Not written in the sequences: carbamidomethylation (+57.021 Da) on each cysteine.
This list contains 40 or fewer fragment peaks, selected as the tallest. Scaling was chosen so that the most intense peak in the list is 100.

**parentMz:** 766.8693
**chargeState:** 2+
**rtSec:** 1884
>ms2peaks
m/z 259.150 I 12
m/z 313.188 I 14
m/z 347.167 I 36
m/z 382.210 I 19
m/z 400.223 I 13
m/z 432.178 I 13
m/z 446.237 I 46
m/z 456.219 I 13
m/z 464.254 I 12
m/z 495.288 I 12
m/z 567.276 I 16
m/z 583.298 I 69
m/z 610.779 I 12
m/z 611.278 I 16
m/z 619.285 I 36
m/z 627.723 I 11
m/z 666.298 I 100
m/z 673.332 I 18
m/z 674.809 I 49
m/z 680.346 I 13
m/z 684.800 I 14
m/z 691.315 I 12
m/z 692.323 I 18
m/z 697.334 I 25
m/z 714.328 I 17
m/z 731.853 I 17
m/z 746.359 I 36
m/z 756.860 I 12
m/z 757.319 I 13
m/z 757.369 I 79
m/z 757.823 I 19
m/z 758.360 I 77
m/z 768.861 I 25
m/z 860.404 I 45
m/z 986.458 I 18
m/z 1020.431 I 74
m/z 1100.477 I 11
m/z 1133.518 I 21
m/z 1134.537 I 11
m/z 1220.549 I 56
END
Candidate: AIQSLCNYHVDGR (very strong, 99%)
Mods: only the fixed ones | Chemical formula: C64H101N21O21S | Calculated monoisotopic mass: 1531.7202 Da | Intensity explained: 62% | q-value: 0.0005
Assigned peaks:
347.17: y3
446.24: y4
583.30: y5
746.36: y6
860.40: y7
1020.43: y8
1133.52: y9
1220.55: y10
610.78: y10^2
674.81: y11^2
313.19: b3
400.22: b4
673.33: b6
666.30: y11-NH3^2
382.21: b4-H2O
758.36: parent-NH3^2
611.28: y10^2 isotope

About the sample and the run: Species sampled: Adineta vaga. Bdelloid rotifer Adineta vaga was exposed to X-ray radiation and its soluble proteome was compared with non-irradiated animals at several times after irradiation. The aim was to find proteins induced by ionizing radiation, such as a horizontally acquired DNA ligase. The sample: material: whole animal soluble protein extract. enzyme=trypsin. Recorded on timsTOF Pro.